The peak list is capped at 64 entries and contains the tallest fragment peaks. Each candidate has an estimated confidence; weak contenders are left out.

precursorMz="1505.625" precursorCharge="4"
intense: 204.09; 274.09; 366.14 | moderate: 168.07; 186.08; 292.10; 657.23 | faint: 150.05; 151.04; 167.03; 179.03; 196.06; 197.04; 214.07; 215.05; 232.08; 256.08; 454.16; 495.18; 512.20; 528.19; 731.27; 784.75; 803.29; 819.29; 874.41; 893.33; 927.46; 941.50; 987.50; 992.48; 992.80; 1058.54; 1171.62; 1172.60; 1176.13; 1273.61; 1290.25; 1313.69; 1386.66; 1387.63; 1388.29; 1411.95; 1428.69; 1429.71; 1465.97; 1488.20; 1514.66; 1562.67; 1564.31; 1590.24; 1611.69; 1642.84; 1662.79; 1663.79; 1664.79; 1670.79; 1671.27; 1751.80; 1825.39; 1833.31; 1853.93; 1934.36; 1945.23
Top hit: unassigned
Neutral mass: 6018.471 Da

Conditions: The peptides come from proteins digested with trypsin. MS2 fragmentation method: HCD.